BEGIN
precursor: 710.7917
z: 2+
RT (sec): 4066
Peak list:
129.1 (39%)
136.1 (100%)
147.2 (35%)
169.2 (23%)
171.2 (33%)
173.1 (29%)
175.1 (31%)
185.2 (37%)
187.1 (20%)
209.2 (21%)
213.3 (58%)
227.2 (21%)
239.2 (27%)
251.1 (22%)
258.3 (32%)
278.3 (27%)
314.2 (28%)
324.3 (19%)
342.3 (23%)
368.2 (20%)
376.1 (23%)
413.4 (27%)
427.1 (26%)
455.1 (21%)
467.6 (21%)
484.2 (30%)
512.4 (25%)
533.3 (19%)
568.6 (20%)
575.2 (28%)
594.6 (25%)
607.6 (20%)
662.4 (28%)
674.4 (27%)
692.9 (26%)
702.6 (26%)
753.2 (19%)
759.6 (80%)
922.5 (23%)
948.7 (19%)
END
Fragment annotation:
175.1: y(1) +R
533.3: y(4) +GWD
759.6: y(6) +PE
575.2: b(5)
662.4: y(5) or b(6)
136.1: imm Y
Ranking:
1. (-17.03)-QADYNSPEGWDR	very likely, 90%
Chemical formula: C61H81N17O23 | Explained intensity: 24% | Backbone bonds with an ion: 4 of 11 | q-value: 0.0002 | Protein match: NAD(P)-binding domain-containing protein (DR_0011, Q9RYD9) | Residues: 58-69 | Species: Deinococcus radiodurans | Measured neutral mass: 1419.569 Da | Order taken from the database: Q1-N5, P7-E8, G9-D11

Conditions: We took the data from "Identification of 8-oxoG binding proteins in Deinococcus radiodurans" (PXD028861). Sampled organism(s): Deinococcus radiodurans R1 = ATCC 13939 = DSM 20539. The sample: strain: R1 (ATCC 13939); material: whole-cell lysate; genotype: wild type; treatment: 8-oxoG-modified RNA bait; medium: TGY; time: harvested at OD600 0.8; extract: RNA affinity pull-down eluate. Proteins were subjected to digestion with trypsin. Dissociation method: HCD. The fragment scans are low resolution (about ±0.5 m/z).